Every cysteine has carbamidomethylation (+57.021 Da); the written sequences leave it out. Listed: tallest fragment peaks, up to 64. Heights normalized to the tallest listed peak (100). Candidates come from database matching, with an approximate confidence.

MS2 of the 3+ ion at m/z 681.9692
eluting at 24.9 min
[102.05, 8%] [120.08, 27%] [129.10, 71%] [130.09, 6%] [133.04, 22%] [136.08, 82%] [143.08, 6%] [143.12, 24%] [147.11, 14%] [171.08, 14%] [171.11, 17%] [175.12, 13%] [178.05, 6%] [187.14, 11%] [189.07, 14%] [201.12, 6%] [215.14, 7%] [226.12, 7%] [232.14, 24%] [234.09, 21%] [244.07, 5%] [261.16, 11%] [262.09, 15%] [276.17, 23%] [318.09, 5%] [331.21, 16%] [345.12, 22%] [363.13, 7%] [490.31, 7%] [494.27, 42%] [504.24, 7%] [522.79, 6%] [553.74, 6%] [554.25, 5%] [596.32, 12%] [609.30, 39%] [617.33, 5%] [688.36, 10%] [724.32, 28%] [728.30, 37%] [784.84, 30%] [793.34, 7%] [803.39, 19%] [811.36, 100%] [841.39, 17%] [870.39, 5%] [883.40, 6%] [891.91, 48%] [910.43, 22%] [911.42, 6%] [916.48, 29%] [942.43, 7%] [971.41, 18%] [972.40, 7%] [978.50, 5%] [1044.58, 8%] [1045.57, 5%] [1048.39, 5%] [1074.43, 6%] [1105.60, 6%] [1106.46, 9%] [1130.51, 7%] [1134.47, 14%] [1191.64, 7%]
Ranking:
  CTTLISSEGYVSDDYVGR with a sodium ion in place of a proton (+21.982 Da); the site is not settled | 90%
Measured neutral mass: 2042.886 Da
Explained peaks:
a1 133.04
imm. Y 136.08
y1 175.12
internal TL-CO 187.14
internal IS 201.12
internal TL 215.14
y2 232.14
a2 234.09
b2-H2O 244.07
b2 262.09
internal SDD 318.09
y3 331.21
b3-H2O 345.12
b3 363.13
y4 494.27
y5 609.30
y6 724.32
y13++ 728.30
y14++ 784.84
y7-H2O 793.34
y7 811.36
y15++ 841.39
y16-NH3++ 883.40
y16++ 891.91
y8 910.43
y17++ 942.43
b9 971.41
y10 1130.51
b10 1134.47

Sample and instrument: enzyme=trypsin. These spectra were measured on Orbitrap Exploris 480.